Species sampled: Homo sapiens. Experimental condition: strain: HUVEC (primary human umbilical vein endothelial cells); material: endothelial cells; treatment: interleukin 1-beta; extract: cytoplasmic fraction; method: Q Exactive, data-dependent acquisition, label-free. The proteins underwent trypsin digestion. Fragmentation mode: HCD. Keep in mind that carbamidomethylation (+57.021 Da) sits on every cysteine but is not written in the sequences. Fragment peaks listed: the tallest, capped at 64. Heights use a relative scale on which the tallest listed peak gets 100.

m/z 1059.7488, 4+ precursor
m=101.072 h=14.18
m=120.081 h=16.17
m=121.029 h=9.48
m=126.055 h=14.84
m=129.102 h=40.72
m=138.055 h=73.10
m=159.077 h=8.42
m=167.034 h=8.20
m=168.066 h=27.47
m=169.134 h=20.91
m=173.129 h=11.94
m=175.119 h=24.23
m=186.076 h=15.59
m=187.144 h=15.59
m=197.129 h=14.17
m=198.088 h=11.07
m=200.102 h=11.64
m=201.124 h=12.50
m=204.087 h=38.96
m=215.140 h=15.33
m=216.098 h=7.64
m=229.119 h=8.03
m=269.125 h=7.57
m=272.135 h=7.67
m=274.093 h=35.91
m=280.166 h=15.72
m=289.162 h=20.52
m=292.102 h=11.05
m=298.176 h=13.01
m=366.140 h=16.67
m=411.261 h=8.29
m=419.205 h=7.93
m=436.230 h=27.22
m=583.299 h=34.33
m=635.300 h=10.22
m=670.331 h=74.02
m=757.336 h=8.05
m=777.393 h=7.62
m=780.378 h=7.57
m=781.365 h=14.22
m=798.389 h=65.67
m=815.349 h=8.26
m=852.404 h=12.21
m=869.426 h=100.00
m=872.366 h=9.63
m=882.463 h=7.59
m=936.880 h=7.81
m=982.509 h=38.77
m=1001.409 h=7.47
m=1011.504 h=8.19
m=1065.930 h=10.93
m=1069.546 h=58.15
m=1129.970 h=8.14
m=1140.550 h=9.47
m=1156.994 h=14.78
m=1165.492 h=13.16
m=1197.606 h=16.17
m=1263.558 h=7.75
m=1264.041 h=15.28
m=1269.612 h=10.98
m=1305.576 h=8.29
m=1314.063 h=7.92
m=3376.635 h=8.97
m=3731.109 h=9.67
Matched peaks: 101.072 imm Q | 120.081 imm F | 169.134 internal PV-CO | 173.129 internal VT-CO | 175.119 y1 | 187.144 internal TL-CO | 197.129 internal PV | 198.088 internal QS-H2O | 200.102 internal AQ | 201.124 internal VT | 215.140 internal TL | 216.098 internal QS | 229.119 internal LD | 272.135 y2-NH3 | 280.166 internal PVT-H2O | 289.162 y2 | 298.176 internal PVT | 411.261 internal PVTL | 419.205 y3-NH3 | 436.230 y3 | 583.299 y4 | 635.300 b10^2 | 670.331 y5 | 757.336 b12^2 | 780.378 y6-H2O | 781.365 y6-NH3 | 798.389 y6 | 852.404 y7-NH3 | 869.426 y7 | 872.366 b14^2 | 882.463 b7 | 936.880 b15^2 | 982.509 y8 | 1001.409 b16^2 | 1011.504 b8 | 1065.930 b17^2 | 1069.546 y9 | 1129.970 b18^2 | 1140.550 b9 | 1156.994 b19-NH3^2 | 1165.492 b19^2 | 1197.606 y10 | 1263.558 b21^2 | 1269.612 b10 | 1305.576 b22-NH3^2 | 1314.063 b22^2
Best hit: KLPREEEEEEEDDDEEEKAPVTLLDAQSLAQSFFNR (99%)
Elemental formula: C180H279N47O71
Precursor mass error: -0.1 ppm
Explained intensity: 71%
Cleavages seen: 23 of 35
Order not shown by the fragments: K1-E7, E11-D12, P20-V21, L23-A26